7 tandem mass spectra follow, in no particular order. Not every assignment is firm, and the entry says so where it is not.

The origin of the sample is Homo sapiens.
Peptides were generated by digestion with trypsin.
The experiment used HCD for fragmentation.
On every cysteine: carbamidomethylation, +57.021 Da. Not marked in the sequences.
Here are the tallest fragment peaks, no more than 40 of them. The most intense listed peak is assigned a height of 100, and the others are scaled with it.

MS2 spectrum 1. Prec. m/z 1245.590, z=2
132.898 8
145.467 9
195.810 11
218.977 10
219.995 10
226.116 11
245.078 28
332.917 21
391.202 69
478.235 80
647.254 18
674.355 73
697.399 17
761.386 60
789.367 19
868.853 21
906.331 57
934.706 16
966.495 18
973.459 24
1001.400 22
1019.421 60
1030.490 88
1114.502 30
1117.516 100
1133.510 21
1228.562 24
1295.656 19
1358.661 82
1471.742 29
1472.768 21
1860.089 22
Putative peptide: DEVSDTDSGIILQSGPDSPVSPM[Oxidation]K
Confidence in the match: high
Observed mass: 2489.165 Da
Matched peaks: 391.202 -> y3 +PM[Oxidation]K, 478.235 -> y4 +S, 674.355 -> y6 +PV, 761.386 -> y7 +S, 973.459 -> y9 +PD, 1030.490 -> y10 +G, 1117.516 -> y11 +S, 1358.661 -> y13 +LQ, 1471.742 -> y14 +I, 245.078 -> b2 +DE, 647.254 -> b6, 906.331 -> b9 +DSG, 1019.421 -> b10 +I, 966.495 -> y10-64, 1228.562 -> y12-17, 1001.400 -> b10-18, 1114.502 -> b11-18

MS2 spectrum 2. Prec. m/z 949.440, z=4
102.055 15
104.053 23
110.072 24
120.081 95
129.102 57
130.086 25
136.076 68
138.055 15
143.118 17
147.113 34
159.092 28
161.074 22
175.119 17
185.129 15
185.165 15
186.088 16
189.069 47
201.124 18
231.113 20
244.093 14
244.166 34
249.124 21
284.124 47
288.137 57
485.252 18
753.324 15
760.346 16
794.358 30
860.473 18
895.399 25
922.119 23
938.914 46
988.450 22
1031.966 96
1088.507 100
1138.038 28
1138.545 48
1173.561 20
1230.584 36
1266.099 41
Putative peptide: GMVLDENYNNLANAVISVSGINHDVTSGDHGDYFR selected as M+1
Confidence in the match: very low
Close rivals: GMVLDENYN[Deamidated]NLANAVISVSGINHDVTSGDHGDYFR, very low; GMVLDEN[Deamidated]YNNLANAVISVSGINHDVTSGDHGDYFR, very low; GMVLDENYNN[Deamidated]LANAVISVSGINHDVTSGDHGDYFR, very low
Observed mass: 3793.731 Da (M+1 peak)
Matched peaks (best match): 175.119 -> y1 +R, 485.252 -> y3 +YF, 794.358 -> y6 +HGD, 753.324 -> y13^2, 895.399 -> y16^2 +GIN, 938.914 -> y17^2 +S, 988.450 -> y18^2 +V, 1031.966 -> y19^2 +S, 1088.507 -> y20^2 +I, 1138.038 -> y21^2 +V, 1173.561 -> y22^2 +A, 1230.584 -> y23^2 +N, 1266.099 -> y24^2 +A, 189.069 -> b2 +GM, 288.137 -> b3 +V, 161.074 -> a2, 185.129 -> int LA, 186.088 -> int AN, 201.124 -> int IS, 244.093 -> int EN, 102.055 -> immonium E, 104.053 -> immonium M, 110.072 -> immonium H, 120.081 -> immonium F, 136.076 -> immonium Y, 1138.545 -> y21^2 13C

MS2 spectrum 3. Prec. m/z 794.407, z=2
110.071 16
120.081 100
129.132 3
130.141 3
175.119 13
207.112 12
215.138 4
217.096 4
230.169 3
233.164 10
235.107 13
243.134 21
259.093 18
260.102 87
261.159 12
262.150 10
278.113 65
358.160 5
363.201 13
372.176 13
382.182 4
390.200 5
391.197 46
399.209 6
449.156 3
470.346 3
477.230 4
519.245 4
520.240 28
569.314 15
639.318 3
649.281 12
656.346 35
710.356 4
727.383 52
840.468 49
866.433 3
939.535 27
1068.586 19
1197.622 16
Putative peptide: [Carbamyl]-SFLEEVLASGLHSR
Confidence in the match: high
Observed mass: 1586.799 Da
Matched peaks: 175.119 -> y1 +R, 262.150 -> y2 +S, 399.209 -> y3 +H, 569.314 -> y5 +GL, 656.346 -> y6 +S, 727.383 -> y7 +A, 840.468 -> y8 +L, 939.535 -> y9 +V, 1068.586 -> y10 +E, 1197.622 -> y11 +E, 278.113 -> b2 +[Carbamyl]-SF, 391.197 -> b3 +L, 520.240 -> b4 +E, 649.281 -> b5 +E, 382.182 -> y3-17, 639.318 -> y6-17, 710.356 -> y7-17, 260.102 -> b2-18, 363.201 -> a3, 215.138 -> int LE-28, 233.164 -> int FL-28, 243.134 -> int LE, 259.093 -> int EE, 261.159 -> int FL, 358.160 -> int EEV, 372.176 -> int LEE, 390.200 -> int FLE, 519.245 -> int FLEE, 110.071 -> immonium H, 120.081 -> immonium F

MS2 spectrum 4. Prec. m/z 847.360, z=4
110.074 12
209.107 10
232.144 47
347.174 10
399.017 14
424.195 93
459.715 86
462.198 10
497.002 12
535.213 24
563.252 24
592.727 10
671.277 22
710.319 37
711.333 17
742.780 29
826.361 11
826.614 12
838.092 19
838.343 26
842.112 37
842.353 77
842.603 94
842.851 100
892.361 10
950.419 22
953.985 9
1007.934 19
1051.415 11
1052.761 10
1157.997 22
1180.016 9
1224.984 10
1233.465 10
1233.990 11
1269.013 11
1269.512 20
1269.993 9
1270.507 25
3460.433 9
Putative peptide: [Acetyl]-NWRPEQPDDWYGHGLGGGEDCAHFTDDGR
Confidence in the match: low
Observed mass: 3385.411 Da
Matched peaks: 232.144 -> y2 +GR, 347.174 -> y3 +D, 462.198 -> y4 +D, 563.252 -> y5 +T, 710.319 -> y6 +F, 424.195 -> y7^2 +H, 459.715 -> y8^2 +A, 892.361 -> y17-17^2, 842.851 -> p-18^4, 209.107 -> int AH, 110.074 -> immonium H

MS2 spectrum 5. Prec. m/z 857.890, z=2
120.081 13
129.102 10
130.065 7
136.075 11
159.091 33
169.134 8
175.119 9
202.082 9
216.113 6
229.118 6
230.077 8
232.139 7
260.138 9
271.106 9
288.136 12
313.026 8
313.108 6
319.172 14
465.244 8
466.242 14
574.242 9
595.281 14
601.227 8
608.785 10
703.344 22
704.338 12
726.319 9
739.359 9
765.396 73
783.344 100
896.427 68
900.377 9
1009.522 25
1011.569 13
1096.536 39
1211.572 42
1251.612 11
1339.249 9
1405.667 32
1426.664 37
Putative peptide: WTSQDSLLGMEFSGR selected as M+1
Confidence in the match: medium
Close rivals: WTSQ[Deamidated]DSLLGMEFSGR, very low
The 1 Da shift has two readings: isotope or deamidation.
Observed mass: 1713.765 Da (M+1 peak)
Matched peaks (best match): 175.119 -> y1 +R, 232.139 -> y2 +G, 319.172 -> y3 +S, 466.242 -> y4 +F, 595.281 -> y5 +E, 726.319 -> y6 +M, 783.344 -> y7 +G, 896.427 -> y8 +L, 1009.522 -> y9 +L, 1096.536 -> y10 +S, 1211.572 -> y11 +D, 1426.664 -> y13 +SQ, 288.136 -> b2 +WT, 601.227 -> b5-17, 260.138 -> a2, 120.081 -> immonium F, 159.091 -> immonium W

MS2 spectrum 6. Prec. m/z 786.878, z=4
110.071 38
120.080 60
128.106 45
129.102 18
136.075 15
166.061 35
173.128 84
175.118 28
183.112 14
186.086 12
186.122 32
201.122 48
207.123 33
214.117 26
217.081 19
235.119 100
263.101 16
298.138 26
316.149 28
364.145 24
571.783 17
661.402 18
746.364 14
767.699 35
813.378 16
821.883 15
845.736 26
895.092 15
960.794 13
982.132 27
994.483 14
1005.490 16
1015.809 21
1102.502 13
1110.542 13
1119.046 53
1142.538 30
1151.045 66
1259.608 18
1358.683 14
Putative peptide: VTDFFPHPGFNKDLSANDHNDDIM[Oxidation]LIR
Confidence in the match: fairly high
Observed mass: 3143.483 Da
Matched peaks: 175.118 -> y1 +R, 661.402 -> y5, 1005.490 -> y8 +NDD, 571.783 -> y9^2 +H, 821.883 -> y14^2, 1151.045 -> y20^2, 767.699 -> y20^3, 813.378 -> y21^3 +H, 845.736 -> y22^3 +P, 982.132 -> y25^3 +DFF, 1015.809 -> y26^3 +T, 201.122 -> b2 +VT, 316.149 -> b3 +D, 1119.046 -> y20-64^2, 1142.538 -> y20-17^2, 183.112 -> b2-18, 298.138 -> b3-18, 173.128 -> a2, 186.086 -> int AN, 207.123 -> int PH-28, 217.081 -> int TD, 235.119 -> int PH, 263.101 -> int DF, 110.071 -> immonium H, 120.080 -> immonium F

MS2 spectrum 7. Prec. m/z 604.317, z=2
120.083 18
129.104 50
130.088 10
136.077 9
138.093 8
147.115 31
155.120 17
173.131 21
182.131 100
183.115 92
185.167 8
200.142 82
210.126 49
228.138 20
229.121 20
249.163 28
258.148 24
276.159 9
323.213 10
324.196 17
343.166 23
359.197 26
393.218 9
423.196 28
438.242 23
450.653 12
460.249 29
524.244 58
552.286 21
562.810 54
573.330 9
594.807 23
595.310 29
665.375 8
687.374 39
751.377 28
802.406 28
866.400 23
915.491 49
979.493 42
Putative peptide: KVLDDLTM[Oxidation]TR
Confidence in the match: low
Observed mass: 1206.619 Da
Matched peaks: 423.196 -> y3 +M[Oxidation]TR, 524.244 -> y4 +T, 393.218 -> b7^2, 460.249 -> y4-64, 595.310 -> p-18^2